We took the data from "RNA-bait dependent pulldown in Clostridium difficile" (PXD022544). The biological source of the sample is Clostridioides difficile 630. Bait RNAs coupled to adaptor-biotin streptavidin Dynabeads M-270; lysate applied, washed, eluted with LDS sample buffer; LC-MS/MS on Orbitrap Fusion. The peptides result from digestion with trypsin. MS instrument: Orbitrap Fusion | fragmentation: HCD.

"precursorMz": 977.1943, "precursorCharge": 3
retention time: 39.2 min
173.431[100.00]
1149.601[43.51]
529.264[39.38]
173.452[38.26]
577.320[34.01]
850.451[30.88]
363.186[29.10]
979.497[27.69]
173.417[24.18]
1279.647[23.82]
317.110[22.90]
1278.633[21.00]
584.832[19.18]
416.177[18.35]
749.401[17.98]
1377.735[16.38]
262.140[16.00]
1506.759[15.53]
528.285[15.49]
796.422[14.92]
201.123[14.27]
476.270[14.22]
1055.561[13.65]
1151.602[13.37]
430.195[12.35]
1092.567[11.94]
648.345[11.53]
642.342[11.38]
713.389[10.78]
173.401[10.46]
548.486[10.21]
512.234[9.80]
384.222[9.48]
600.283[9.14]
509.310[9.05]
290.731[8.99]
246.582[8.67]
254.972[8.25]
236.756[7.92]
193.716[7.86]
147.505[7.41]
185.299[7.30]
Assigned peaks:
y2 262.140
y3 363.186
y4 476.270
y5 577.320
y6 648.345
y7 749.401
y8 850.451
y9 979.497
y10 1092.567
y11 1149.601
y12 1278.633
y13 1377.735
y14 1506.759
b2 201.123
b4 430.195
b5 529.264
b6 642.342
b7 713.389
b11 1055.561
b5-17 512.234
b8-18 796.422
int SND 317.110
int SNDV 416.177
y12 iso1 1279.647
First choice: ISNDVIATIAGLAALEVEGIETTATLTDK - 99%
PTMs: none | Chemical formula: C127H217N31O47 | Monoisotopic mass: 2928.5543 Da | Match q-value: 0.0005 | Measured neutral mass: 2928.561 Da | Stretches of unproven order: I1-S2, N3-D4, T8-G11, L12-L15, D28-K29